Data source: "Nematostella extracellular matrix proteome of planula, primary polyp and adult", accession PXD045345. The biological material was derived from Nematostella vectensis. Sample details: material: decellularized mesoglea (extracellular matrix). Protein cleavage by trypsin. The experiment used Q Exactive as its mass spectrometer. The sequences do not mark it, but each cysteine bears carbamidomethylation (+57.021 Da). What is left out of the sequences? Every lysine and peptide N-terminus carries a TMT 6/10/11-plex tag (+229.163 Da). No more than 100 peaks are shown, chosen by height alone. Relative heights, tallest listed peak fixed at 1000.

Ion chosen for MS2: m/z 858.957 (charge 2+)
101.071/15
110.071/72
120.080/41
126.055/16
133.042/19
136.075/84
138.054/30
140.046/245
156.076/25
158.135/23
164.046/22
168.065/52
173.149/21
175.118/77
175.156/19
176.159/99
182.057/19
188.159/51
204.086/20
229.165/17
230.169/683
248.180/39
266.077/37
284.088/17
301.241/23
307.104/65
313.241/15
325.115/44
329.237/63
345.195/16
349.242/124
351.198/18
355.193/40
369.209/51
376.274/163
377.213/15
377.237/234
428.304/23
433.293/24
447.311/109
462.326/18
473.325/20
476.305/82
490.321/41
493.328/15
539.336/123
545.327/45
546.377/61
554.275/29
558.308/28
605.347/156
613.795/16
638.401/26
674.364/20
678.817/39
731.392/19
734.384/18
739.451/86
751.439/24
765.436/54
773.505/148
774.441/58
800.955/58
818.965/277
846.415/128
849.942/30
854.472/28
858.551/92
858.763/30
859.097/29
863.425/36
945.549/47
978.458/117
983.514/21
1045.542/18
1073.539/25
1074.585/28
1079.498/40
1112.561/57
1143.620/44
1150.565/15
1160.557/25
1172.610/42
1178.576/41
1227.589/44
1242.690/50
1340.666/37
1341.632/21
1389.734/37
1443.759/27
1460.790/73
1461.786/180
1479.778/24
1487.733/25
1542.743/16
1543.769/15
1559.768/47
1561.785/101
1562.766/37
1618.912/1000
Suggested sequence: FLDEEDTVYK (very strong)
Chemical formula: C73[13C]8H123N13[15N]2O25; Explained intensity: 33%; Cleavages seen: 9 of 9; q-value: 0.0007; Protein: Micro-fibrillar-associated protein 1 C-terminal domain-containing protein (NEMVEDRAFT_v1g105818, A7S5X2); Neutral mass: 1715.899 Da; Residues whose order the peaks leave open: none
Peak labels:
intact tag	230.169
b1+	377.237
y1+	376.274
b3+	605.347
a1+	349.242
y2+	539.336
b6+	978.458
y4+	739.451
immonium Y	136.075
y7+	1112.561
y8+	1227.589
b2+	490.321
b8+	1178.576
immonium F	120.080
b7+	1079.498
y9+	1340.666
b5+	863.425
precursor-H2O++	849.942
y5+	854.472
y3+	638.401
b8-H2O+	1160.557
b9+	1341.632
y6+	983.514
b4+	734.384
a2+	462.326